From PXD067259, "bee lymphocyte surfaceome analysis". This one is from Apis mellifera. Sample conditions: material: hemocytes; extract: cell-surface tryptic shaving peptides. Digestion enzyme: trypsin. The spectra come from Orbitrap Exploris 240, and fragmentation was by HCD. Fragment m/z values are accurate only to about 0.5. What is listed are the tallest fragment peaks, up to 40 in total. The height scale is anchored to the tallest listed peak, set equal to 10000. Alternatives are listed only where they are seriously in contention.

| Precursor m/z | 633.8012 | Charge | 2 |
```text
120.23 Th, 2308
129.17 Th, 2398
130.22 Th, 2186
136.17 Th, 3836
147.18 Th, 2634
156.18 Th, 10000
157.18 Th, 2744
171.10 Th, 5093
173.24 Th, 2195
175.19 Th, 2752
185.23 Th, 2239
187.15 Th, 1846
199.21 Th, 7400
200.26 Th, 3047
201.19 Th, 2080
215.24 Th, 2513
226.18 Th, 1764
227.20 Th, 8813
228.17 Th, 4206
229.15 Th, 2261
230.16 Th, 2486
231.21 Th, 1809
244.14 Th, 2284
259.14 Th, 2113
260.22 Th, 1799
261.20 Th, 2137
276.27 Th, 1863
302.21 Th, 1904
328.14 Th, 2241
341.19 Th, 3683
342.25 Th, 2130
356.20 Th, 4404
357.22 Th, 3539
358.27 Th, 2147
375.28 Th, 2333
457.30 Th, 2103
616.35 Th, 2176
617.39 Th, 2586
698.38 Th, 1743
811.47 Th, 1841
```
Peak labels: y1+ (156.18); y2+ (227.20); y3+ (341.19); b2+ (199.21); b3+ (328.14); b4+ (457.30); a2+ (171.10)
Rank 1: TPEEIENLNAH (99%)
Error: -0.7 ppm
Matched intensity: 33%
Bond coverage: 6 of 10
Peptide ends: one end was not made by the enzyme
Residues whose order the peaks leave open: T1-P2, I5-L8